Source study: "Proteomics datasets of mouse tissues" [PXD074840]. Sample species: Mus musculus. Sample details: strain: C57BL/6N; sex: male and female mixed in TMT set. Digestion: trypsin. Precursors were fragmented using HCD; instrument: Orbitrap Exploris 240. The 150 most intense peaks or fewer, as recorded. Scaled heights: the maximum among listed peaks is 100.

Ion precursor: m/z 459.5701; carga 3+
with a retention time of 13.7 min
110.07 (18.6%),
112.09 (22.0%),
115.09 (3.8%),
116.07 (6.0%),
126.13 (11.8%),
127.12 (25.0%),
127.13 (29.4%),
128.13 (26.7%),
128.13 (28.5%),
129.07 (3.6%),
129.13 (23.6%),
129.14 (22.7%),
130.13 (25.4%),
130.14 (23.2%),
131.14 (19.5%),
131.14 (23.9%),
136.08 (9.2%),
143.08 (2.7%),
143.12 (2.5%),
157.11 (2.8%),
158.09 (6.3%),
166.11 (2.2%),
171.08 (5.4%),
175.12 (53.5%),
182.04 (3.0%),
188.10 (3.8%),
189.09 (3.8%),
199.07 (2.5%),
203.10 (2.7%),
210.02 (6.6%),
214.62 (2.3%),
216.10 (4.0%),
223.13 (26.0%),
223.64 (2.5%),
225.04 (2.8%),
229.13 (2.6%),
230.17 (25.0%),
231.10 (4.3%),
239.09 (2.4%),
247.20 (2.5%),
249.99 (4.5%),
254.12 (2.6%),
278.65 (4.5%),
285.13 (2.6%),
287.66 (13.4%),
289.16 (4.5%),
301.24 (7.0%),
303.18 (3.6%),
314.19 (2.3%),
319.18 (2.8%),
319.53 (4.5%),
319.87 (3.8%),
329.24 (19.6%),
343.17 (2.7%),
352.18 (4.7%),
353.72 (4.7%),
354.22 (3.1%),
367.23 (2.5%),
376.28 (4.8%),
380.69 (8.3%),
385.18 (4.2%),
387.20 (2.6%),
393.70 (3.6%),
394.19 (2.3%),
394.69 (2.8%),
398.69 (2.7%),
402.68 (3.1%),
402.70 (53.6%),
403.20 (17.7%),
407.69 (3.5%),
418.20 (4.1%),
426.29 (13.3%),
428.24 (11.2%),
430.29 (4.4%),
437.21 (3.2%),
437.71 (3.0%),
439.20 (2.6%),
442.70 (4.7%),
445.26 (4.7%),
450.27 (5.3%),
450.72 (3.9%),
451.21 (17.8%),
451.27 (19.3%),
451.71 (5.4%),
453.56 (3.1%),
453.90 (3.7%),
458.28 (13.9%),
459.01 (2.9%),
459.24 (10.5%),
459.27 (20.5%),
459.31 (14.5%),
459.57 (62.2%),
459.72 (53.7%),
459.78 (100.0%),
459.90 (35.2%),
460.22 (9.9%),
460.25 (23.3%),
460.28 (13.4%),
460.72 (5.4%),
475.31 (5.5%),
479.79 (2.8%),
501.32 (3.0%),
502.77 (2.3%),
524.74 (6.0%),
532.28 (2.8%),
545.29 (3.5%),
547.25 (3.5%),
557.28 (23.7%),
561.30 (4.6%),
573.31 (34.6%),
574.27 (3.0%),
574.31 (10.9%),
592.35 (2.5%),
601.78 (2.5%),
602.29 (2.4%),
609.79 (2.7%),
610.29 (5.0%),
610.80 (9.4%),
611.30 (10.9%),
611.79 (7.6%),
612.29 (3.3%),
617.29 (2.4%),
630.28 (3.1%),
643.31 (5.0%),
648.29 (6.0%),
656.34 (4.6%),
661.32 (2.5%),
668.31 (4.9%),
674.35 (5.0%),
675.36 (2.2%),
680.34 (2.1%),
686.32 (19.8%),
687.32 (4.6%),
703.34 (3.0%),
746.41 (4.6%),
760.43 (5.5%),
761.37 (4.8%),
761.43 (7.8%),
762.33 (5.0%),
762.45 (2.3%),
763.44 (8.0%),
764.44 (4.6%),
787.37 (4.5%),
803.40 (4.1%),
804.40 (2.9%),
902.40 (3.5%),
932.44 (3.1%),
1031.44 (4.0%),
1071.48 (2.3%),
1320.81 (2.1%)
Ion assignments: imm R-NH3 at 112.09, reporter ion at 126.13, reporter ion at 127.12, reporter ion at 127.13, reporter ion at 128.13, reporter ion at 128.13, reporter ion at 129.13, reporter ion at 129.14, reporter ion at 130.13, reporter ion at 130.14, reporter ion at 131.14, reporter ion at 131.14, y1-H2O at 157.11, y1-NH3 at 158.09, y2 2+ at 166.11, y1 at 175.12, int. TE-CO at 203.10, y3-NH3 2+ at 214.62, y3 2+ at 223.13, y3 2+ 13C at 223.64, tag ion at 230.17, int. TE at 231.10, y4-H2O 2+ at 278.65, y4 2+ at 287.66, a1 at 301.24, y2-NH3 at 314.19, b1 at 329.24, y5-H2O 2+ at 343.17, y5 2+ at 352.18, y6-H2O 2+ at 393.70, y6-NH3 2+ at 394.19, y6 2+ at 402.70, y6 2+ 13C at 403.20, y3-NH3 at 428.24, a2 at 430.29, y3 at 445.26, y7-H2O 2+ at 451.21, parent-H2O 3+ at 453.56, parent-NH3 3+ at 453.90, parent 3+ at 459.57, parent 3+ 13C at 459.90, y8 2+ at 524.74, y4-NH3 at 557.28, b3 at 573.31, b3 13C at 574.31, b4-H2O at 656.34, b4 at 674.35, b4 13C at 675.36, y5-NH3 at 686.32, y5-NH3 13C at 687.32, y5 at 703.34, y6-NH3 at 787.37, b5 at 803.40, b5 13C at 804.40, y7-NH3 at 902.40, b6 at 932.44, y8-NH3 at 1031.44
Rank 1: (tmt)-VEN(deam)TEENRR
Reliability: 99%
Other possibilities: n/a
Modifications: a TMT 6/10/11-plex tag on the N-terminus and deamidation on N3
Elemental formula: C52[13C]4H94N17[15N]O22
Cleavages seen: 7 of 8
Precursor neutral mass: 1375.688 Da